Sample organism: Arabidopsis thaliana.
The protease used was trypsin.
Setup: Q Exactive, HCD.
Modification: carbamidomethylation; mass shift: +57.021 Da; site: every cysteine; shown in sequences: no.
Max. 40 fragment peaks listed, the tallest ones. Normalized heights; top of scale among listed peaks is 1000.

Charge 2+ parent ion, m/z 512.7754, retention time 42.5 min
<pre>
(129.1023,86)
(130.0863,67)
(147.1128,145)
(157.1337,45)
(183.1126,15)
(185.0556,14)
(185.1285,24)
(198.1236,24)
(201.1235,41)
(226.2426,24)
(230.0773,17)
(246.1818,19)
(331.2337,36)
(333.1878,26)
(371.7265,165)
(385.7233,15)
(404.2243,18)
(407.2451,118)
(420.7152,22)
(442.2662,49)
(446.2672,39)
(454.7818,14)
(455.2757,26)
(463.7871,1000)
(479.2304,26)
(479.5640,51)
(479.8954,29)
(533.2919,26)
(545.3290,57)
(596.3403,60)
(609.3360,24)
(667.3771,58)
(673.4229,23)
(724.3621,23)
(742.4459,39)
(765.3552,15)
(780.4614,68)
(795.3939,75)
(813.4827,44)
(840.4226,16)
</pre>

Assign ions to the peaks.
129.1023 = y1-H2O+; 130.0863 = y1-NH3+; 147.1128 = y1+; 157.1337 = a2+; 185.1285 = b2+; 331.2337 = y3+; 371.7265 = y7-H3PO4++; 407.2451 = y8-H3PO4++; 420.7152 = y7++; 463.7871 = precursor-H3PO4++; 545.3290 = y5+; 596.3403 = b6-H3PO4+; 667.3771 = b7-H3PO4+; 673.4229 = y6+; 742.4459 = y7-H3PO4+; 765.3552 = b7+; 780.4614 = b8-H3PO4+; 813.4827 = y8-H3PO4+; 840.4226 = y7+

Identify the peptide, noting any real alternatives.
LAS(+79.97)KVDAIK 99%

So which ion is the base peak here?
That's precursor-H3PO4++ at m/z 463.7871, in other words the whole peptide after loss of phosphoric acid.

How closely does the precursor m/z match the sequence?
We calculate m/z 512.7756, so the error is -0.3 ppm.